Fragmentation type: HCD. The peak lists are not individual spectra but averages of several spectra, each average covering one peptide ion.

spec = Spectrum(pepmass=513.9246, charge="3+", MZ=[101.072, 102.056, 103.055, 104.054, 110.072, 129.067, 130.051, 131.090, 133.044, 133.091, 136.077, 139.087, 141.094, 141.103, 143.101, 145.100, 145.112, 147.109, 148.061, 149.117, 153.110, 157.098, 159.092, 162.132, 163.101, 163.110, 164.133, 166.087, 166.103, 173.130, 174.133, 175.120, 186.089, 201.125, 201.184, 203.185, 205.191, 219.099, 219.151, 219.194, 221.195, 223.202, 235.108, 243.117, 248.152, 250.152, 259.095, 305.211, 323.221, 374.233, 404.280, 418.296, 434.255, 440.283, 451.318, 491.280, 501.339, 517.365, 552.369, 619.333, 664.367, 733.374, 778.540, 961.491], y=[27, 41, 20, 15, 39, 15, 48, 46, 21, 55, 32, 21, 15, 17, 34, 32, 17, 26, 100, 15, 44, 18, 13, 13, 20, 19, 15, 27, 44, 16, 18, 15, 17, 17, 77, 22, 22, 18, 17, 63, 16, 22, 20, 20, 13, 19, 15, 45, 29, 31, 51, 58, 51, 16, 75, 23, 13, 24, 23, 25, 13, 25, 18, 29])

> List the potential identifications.
- [iTRAQ8plex]-EGQNLDFVGGAE (firm)

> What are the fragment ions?
101.072 imm. Q
102.056 imm. E
130.051 y1-H2O
148.061 y1
219.099 y2
305.211 whole tag
434.255 b1
491.280 b2
619.333 b3
733.374 b4
961.491 b6

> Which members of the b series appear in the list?
b1, b2, b3, b4 and b6.

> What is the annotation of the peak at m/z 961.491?
The peak at m/z 961.491 is the ion b6, which here means the first 6 residues (EGQNLD), charge 1+.